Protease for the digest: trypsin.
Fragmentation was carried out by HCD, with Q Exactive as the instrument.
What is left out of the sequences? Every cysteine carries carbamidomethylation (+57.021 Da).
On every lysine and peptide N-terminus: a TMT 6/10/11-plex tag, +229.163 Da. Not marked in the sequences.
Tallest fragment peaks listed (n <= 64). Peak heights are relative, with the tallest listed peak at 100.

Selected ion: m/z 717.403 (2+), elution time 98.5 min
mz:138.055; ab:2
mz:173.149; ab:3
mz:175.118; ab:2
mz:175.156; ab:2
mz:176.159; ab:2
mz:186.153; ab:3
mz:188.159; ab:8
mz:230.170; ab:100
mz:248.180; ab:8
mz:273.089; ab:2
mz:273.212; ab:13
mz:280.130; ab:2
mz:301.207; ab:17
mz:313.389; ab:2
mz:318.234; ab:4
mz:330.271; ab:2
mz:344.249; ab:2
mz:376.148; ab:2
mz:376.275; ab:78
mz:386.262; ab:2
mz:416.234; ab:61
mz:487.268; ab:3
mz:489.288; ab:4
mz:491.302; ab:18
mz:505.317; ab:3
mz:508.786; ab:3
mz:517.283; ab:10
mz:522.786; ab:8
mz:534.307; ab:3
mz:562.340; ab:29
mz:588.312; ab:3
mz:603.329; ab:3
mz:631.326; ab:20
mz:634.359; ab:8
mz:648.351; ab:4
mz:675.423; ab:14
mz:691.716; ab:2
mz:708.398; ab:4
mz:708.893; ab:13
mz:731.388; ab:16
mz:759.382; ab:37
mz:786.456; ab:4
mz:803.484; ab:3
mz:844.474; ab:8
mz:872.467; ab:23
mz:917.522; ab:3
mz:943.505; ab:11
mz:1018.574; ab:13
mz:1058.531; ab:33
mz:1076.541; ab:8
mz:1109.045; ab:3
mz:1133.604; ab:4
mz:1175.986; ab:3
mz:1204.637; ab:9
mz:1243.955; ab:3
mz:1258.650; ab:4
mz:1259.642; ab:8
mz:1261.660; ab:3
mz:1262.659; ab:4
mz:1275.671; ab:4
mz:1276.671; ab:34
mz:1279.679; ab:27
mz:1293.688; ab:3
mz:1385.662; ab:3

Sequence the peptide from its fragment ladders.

A precursor at m/z 717.403 with charge 2+ means a neutral mass of 1432.791 Da.

y series from the C-terminal end, starting value H2O + H+ (19.018):
y1 376.275: +357.257 = K(+229.16)
y2 491.302: +115.027 = D
y3 562.340: +71.038 = A
y4 675.423: +113.083 = L/I
y5 803.484: +128.061 = Q
y6 917.522: +114.038 = N
y7 1018.574: +101.052 = T
y8 1133.604: +115.030 = D
Last y ion to MH+: 300.19 = A with the terminal +229.16

b-ion ladder, read starting at the N-terminus, from a single proton (1.007):
b1 301.207: +300.200 = A with the terminal +229.16
b2 416.234: +115.027 = D
b3 517.283: +101.049 = T
b4 631.326: +114.043 = N
b5 759.382: +128.056 = Q
b6 872.467: +113.085 = L/I
b7 943.505: +71.038 = A
b8 1058.531: +115.026 = D
From the final b ion to the full peptide (MH+, water subtracted): 357.26 = K(+229.16)

With a calculated mass of 1432.793 Da, ADTNQLADK is the matched peptide. Note that the steps do not separate L from I.

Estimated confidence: 99%
Identified fragments: 230.17 intact tag | 376.28 y1 | 416.23 b2 | 759.38 b5 | 1058.53 b8 | 562.34 y3 | 872.47 b6 | 631.33 b4 | 491.30 y2 | 301.21 b1 | 731.39 a5 | 675.42 y4 | 1018.57 y7 | 273.21 a1 | 708.89 p-17^2 | 943.51 b7 | 517.28 b3 | 844.47 a6 | 708.40 p-18^2 | 1133.60 y8 | 786.46 y5-17 | 489.29 a3 | 917.52 y6 | 803.48 y5 | 603.33 a4